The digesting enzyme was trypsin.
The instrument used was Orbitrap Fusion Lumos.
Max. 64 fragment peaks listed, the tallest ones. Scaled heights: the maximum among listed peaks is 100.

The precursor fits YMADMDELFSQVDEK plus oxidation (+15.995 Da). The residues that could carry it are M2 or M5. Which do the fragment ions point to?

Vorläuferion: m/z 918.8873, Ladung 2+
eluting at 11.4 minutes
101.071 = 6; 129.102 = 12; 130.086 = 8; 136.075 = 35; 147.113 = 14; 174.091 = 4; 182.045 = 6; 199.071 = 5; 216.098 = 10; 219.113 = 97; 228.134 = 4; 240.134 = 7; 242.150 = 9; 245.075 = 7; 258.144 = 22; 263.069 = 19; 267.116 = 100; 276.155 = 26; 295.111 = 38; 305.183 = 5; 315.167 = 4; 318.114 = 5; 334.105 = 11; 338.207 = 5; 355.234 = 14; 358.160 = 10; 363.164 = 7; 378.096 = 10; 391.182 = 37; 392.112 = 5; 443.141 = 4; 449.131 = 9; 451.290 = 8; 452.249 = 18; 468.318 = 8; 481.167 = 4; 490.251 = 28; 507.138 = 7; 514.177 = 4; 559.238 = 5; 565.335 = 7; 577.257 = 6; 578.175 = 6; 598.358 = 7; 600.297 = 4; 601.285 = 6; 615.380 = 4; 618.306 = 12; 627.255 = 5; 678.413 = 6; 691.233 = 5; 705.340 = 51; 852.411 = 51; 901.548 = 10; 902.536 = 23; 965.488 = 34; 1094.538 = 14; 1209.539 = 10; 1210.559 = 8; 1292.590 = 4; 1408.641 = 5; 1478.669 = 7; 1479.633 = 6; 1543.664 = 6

M5 is the modified position, so the peptide reads YMADM[Oxidation]DELFSQVDEK. M5, not M2, is consistent with b(2)+ at 295.111 and b(4)+ at 481.167.

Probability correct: 99%
Identified fragments: 147.113 (y(1)+) | 276.155 (y(2)+) | 391.182 (y(3)+) | 490.251 (y(4)+) | 618.306 (y(5)+) | 705.340 (y(6)+) | 852.411 (y(7)+) | 965.488 (y(8)+) | 1094.538 (y(9)+) | 295.111 (b(2)+) | 481.167 (b(4)+) | 129.102 (y(1)-H2O+) | 130.086 (y(1)-NH3+) | 258.144 (y(2)-H2O+) | 600.297 (y(5)-H2O+) | 601.285 (y(5)-NH3+) | 1292.590 (y(11)-CH4SO+) | 1478.669 (y(13)-CH4SO+) | 267.116 (a(2)+) | 216.098 (int(SQ)) | 228.134 (int(QV)) | 245.075 (int(DE)) | 263.069 (int(DM[Oxidation])) | 315.167 (int(SQV)) | 318.114 (int(MAD)) | 334.105 (int(ADM[Oxidation])) | 358.160 (int(DEL)) | 363.164 (int(FSQ)) | 378.096 (int(DM[Oxidation]D)) | 392.112 (int(M[Oxidation]DE)) | 449.131 (int(ADM[Oxidation]D)) | 507.138 (int(DM[Oxidation]DE)) | 101.071 (imm Q) | 136.075 (imm Y)